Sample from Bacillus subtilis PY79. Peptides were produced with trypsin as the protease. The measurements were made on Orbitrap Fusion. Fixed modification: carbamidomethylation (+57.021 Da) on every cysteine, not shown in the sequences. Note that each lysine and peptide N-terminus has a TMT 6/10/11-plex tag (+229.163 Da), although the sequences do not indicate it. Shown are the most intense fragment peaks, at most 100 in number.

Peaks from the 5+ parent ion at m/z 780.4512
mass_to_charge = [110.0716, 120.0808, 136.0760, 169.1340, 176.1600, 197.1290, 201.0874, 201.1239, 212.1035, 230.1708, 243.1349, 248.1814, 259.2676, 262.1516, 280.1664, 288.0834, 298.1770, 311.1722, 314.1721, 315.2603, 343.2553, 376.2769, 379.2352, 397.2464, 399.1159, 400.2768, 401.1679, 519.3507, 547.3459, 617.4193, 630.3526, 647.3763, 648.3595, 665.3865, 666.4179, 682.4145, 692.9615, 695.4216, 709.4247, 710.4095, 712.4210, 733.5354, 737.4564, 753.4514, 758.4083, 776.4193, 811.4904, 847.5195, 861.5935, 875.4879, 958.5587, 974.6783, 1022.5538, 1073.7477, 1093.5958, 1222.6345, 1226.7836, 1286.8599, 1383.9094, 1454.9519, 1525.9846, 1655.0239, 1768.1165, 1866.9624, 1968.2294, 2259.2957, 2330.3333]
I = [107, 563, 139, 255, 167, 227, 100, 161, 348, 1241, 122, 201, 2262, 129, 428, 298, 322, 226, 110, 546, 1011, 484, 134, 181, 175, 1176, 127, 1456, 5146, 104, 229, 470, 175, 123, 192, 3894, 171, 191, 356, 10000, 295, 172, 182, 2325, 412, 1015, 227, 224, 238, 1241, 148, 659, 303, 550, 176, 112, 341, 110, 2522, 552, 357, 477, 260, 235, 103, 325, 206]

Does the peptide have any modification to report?
Yes, the following: oxidation on M3.

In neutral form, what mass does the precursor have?
A neutral mass of 3897.220 Da follows from (m/z − 1.00728) × 5.

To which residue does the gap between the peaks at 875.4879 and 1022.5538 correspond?
For a gap of 147.0659, the match is phenylalanine (F), with residue mass 147.0684.

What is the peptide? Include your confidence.
IGM[+15.9949]TQVFAENGDLIPVTVIEAAPNVVLQKK
Assignment confidence: 0.99
Runners-up: none

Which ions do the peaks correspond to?
mz,ion
120.0808,imm. F
230.1708,whole tag
280.1664,internal PVT-H2O
298.1770,internal PVT
311.1722,internal PNV
314.1721,internal IEA
315.2603,a1+
343.2553,b1+
376.2769,y1+
397.2464,internal PVTV
400.2768,b2+
630.3526,b4-H2O+
648.3595,b4+
712.4210,b5-CH4SO+
733.5354,y2+
758.4083,b5-H2O+
776.4193,b5+
811.4904,b6-CH4SO+
861.5935,y3+
875.4879,b6+
958.5587,b7-CH4SO+
974.6783,y4+
1022.5538,b7+
1073.7477,y5+
1093.5958,b8+
1222.6345,b9+
1286.8599,y7+
1383.9094,y8+
1454.9519,y9+
1525.9846,y10+
1655.0239,y11+
1768.1165,y12+
1968.2294,y14+

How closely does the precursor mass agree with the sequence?
Referenced to the computed m/z of 780.4524, the error is -1.6 ppm.

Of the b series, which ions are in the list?
b1, b2, b4, b5, b6, b7, b8 and b9.

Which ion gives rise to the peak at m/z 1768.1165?
Ion y12+ is the peak at m/z 1768.1165: the last 12 residues (IEAAPNVVLQKK), charge 1+.